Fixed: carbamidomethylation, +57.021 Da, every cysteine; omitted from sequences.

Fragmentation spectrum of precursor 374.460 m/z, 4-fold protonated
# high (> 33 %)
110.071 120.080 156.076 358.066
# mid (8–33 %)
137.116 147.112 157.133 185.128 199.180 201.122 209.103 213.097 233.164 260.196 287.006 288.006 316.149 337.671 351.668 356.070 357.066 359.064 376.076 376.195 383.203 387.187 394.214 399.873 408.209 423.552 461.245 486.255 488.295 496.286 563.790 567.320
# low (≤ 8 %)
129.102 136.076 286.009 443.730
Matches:
1) IIAAHEVGHALGLGH (prob. 0.99)
Molecular formula: C67H107N21O18
Explained intensity: 47%
Protein: Matrix metalloproteinase-19 (MMP19, Q99542)
Location: 208-222
Observed mass: 1493.811 Da
Fragment ions:
ion	m/z
y1	156.076
y2	213.097
y4	383.203
y5	496.286
y6	567.320
y11 2+	563.790
y11 3+	376.195
y12 3+	399.873
y13 3+	423.552
y14 3+	461.245
y10-H2O 2+	486.255
b5-H2O	488.295
a2	199.180
internal IA-CO	157.133
internal IA	185.128
internal AH	209.103
immonium H	110.071

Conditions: Species of origin: Homo sapiens. MS2 fragmentation method: HCD.